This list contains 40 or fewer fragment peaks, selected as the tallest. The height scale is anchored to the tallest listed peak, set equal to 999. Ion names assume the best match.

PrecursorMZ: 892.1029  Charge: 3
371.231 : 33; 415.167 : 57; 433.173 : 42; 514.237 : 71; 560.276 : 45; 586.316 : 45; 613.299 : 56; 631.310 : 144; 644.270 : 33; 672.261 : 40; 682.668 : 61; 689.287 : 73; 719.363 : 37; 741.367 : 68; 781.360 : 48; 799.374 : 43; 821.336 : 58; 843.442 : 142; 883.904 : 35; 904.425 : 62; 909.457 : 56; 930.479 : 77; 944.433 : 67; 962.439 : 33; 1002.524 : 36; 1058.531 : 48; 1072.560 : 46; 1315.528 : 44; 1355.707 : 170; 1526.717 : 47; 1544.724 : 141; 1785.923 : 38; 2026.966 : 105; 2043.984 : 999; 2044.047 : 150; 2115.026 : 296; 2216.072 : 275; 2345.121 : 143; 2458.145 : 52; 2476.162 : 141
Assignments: y7 (843.442), y8 (930.479), y10 (1072.560), y11²⁺ (586.316), y13 (1355.707), y17²⁺ (909.457), y19 (2043.984), y20 (2115.026), y21 (2216.072), y22 (2345.121), y23 (2476.162), b5 (560.276), b6 (631.310), y19-NH3 (2026.966), y23-H2O (2458.145), b6-H2O (613.299), int(META) (433.173), int(PEGNQY) (689.287)
Sequence: VVMETAPEGNQYPSVAASPAHLSYR
Reliability: 0.90
Elemental formula: C117H180N32O38S
Calculated mass: 2673.2857 Da
Error: +0.4 ppm
Cleavages seen: 11 of 24
Source protein: Serpin domain-containing protein (serpinf1, A0A8D0DE02)
Neutral mass: 2673.287 Da
Residues the ladder does not order: P7-E8, G9-Y12, P13-S14, P19-R25

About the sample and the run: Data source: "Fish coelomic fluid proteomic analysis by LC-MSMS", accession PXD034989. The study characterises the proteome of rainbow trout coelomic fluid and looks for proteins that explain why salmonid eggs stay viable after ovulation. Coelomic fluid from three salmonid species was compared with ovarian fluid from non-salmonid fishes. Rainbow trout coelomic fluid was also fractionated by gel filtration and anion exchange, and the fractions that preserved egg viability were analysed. The sample was digested using trypsin. MS used: timsTOF Pro.